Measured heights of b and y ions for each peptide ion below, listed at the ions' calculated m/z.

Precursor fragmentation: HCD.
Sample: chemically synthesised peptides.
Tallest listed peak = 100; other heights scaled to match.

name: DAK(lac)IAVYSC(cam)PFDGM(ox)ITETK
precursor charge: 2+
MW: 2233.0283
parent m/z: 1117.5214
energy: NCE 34
147.113 (27) y1
187.071 (20) b2
387.187 (100) b3
500.271 (15) b4
571.309 (13) b5
591.335 (8) y5
748.840 (10) b13 2+
795.392 (13) y7
1643.708 (16) b14

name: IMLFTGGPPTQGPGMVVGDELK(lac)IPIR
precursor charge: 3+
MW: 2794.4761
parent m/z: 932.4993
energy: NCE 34
175.119 (22) y1
245.132 (31) b2
288.203 (3) y2
358.216 (16) b3
385.256 (77) y3
406.274 (1) y6 2+
498.340 (34) y4
505.284 (3) b4
606.332 (3) b5
663.353 (3) b6
698.456 (31) y5
720.375 (6) b7
798.445 (1) y14 2+
811.540 (24) y6
817.428 (3) b8
914.480 (1) b9
940.583 (25) y7
1015.528 (3) b10
1038.562 (10) y19 2+
1055.609 (23) y8
1112.631 (100) y9
1143.587 (11) b11
1200.608 (8) b12
1211.699 (70) y10
1310.768 (22) y11
1354.682 (8) b14
1441.808 (3) y12
1485.723 (4) b15
1498.830 (3) y13
1584.791 (1) b16
1595.883 (5) y14
1652.904 (5) y15

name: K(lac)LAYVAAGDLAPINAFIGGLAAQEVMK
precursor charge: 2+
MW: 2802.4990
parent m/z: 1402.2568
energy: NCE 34
314.207 (25) b2
385.245 (100) b3
506.264 (18) y4
548.308 (23) b4
634.323 (16) y5
647.376 (16) b5
705.360 (19) y6
718.413 (9) b6
776.397 (16) y7
1003.524 (34) y10
1116.608 (9) y11
1658.893 (22) y16

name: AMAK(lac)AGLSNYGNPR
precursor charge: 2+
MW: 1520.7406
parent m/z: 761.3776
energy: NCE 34
175.119 (100) y1
203.085 (7) b2
272.172 (5) y2
274.122 (3) b3
443.236 (4) y4
606.299 (5) y5
720.342 (4) y6
807.374 (15) y7
920.458 (6) y8
977.480 (32) y9
1048.517 (27) y10
1248.633 (4) y11

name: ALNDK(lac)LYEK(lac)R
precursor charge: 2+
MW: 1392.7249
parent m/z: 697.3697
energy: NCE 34
175.119 (38) y1
185.128 (2) b2
299.171 (11) b3
375.235 (38) y2
504.278 (24) y3
667.341 (70) y4
780.425 (100) y5
980.541 (3) y6

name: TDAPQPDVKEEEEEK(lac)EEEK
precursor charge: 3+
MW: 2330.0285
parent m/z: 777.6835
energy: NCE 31
147.113 (13) y1
217.082 (100) b2
276.155 (20) y2
288.119 (23) b3
385.172 (5) b4
405.198 (5) y3
432.203 (2) y6 2+
496.725 (1) y7 2+
513.230 (5) b5
534.241 (6) y4
541.262 (1) b10 2+
605.783 (1) b11 2+
625.767 (1) y9 2+
670.304 (3) b12 2+
725.310 (1) b7
734.357 (11) y5
754.336 (10) y11 2+
803.870 (15) y12 2+
824.378 (1) b8
861.384 (5) y13 2+
863.399 (9) y6
899.405 (2) b15 2+
909.910 (95) y14 2+
973.939 (2) y15 2+
992.442 (7) y7
1022.466 (28) y16 2+
1057.984 (10) y17 2+
1115.498 (3) y18 2+
1121.484 (4) y8
1250.527 (7) y9
1339.601 (1) b12
1379.570 (9) y10
1507.665 (6) y11
1597.686 (1) b14
1606.733 (2) y12
1818.813 (3) y14
1946.871 (1) y15

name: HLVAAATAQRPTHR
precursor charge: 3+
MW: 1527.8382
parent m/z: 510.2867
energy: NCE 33
175.119 (18) y1
251.150 (46) b2
510.278 (26) y4
510.291 (26) b10 2+
590.321 (26) y11 2+
639.855 (100) y12 2+
696.397 (41) y13 2+